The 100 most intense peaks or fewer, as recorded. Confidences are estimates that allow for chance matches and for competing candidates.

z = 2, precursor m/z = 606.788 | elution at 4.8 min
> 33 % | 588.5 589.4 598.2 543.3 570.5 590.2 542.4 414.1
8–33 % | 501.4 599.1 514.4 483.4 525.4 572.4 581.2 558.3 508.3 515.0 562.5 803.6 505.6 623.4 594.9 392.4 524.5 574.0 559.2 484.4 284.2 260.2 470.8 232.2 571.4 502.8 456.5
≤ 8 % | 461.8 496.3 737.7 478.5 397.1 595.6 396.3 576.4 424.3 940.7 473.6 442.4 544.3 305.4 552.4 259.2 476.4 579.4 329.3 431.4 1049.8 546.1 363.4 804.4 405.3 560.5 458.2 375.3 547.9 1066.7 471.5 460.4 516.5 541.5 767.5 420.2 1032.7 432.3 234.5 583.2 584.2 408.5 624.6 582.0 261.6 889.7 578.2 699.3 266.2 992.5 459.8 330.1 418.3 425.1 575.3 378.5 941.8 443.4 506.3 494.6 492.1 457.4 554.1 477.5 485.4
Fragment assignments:
375.3  y3+ +NNK
476.4  y4+ +T
803.6  y7+ +NVN
940.7  y8+ +H
470.8  y8++
514.4  y9++ +S
524.5  b5+
623.4  b6+ +V
1066.7  b10+
572.4  y5-H2O+
505.6  y9-H2O++
392.4  b4-H2O+
598.2  parent-H2O++
804.4  y7+ iso1
941.8  y8+ iso1
Putative peptide: GQSHNVNTNNK, probability 0.99
PTMs: none; Molecular formula: C47H77N19O19; Calculated monoisotopic mass: 1211.5643 Da; Explained intensity: 18%; Backbone bonds with an ion: 8 of 10; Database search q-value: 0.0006; Precursor neutral mass: 1211.561 Da

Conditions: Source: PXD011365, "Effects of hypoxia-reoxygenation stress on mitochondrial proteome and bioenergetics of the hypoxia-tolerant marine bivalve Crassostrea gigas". The sample is from Magallana gigas. Experimental condition: material: gill mitochondria. Proteins were digested with trypsin. Precursors were fragmented using CID. Fragments were measured at unit resolution, so match them within 0.5 m/z.